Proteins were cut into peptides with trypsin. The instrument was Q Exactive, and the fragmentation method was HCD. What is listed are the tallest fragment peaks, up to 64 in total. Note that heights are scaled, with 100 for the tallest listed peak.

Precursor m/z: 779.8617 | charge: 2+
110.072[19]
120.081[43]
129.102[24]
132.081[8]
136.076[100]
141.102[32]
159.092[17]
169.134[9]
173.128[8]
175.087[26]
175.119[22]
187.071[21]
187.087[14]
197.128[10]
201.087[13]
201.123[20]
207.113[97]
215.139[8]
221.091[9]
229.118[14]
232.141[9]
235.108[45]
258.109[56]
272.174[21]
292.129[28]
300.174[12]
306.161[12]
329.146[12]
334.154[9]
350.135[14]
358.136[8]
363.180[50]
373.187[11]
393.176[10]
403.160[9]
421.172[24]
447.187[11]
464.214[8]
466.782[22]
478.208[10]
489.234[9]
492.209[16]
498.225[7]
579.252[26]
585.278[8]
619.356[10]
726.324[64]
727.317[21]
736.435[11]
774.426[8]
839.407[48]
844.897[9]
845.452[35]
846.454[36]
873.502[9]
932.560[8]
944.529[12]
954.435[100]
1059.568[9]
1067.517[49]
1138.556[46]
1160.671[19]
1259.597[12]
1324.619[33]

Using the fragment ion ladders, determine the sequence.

From precursor m/z 779.8617 and charge 2+, the neutral mass comes to 1557.709 Da.

y ions read from the C-terminal end; the starting point is water plus a proton (19.018):
y1 175.119: +156.101 = R
y2 232.141: +57.022 = G
y3 363.180: +131.039 = M
y4 478.208: +115.028 = D
y5 579.252: +101.044 = T
y6 726.324: +147.072 = F
y7 839.407: +113.083 = L/I
y8 954.435: +115.028 = D
y9 1067.517: +113.082 = L/I
y10 1138.556: +71.039 = A
y ion 1324.619: +186.063 = a gap that may be W, or A + D, or E + G (this step gives no order)
What is left from the last y ion to MH+: 234.10 = a gap that may be A + Y, or F + S, or H + P (this step gives no order)

b-ion series, N-terminus onward, starting at 1.007 (a proton):
b2 235.108: +234.101 = a gap that may be A + Y, or F + S, or H + P (this step gives no order)
b3 292.129: +57.021 = G
b4 421.172: +129.043 = E
b5 492.209: +71.037 = A

Combined: <234.101>GEALDLFTDMGR. These steps give only the mass of each gap. Leu and Ile weigh the same, so both are written L.

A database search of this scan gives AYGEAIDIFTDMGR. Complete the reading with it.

AY weighs 234.100, for the gap of 234.101.
Whole peptide: calculated 1557.713 Da, measured 1557.709.

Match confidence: very high
Annotation: 120.081 -> Imm-F; 136.076 -> Imm-Y; 175.119 -> y1; 187.071 -> int. GE; 201.087 -> int. EA; 201.123 -> int. ID-CO; 207.113 -> a2; 221.091 -> int. YG; 229.118 -> int. ID; 232.141 -> y2; 235.108 -> b2; 258.109 -> int. GEA; 292.129 -> b3; 350.135 -> int. YGE; 363.180 -> y3; 393.176 -> a4; 403.160 -> b4-H2O; 421.172 -> b4; 464.214 -> a5; 478.208 -> y4; 492.209 -> b5; 579.252 -> y5; 726.324 -> y6; 839.407 -> y7; 954.435 -> y8; 1067.517 -> y9; 1138.556 -> y10; 1324.619 -> y12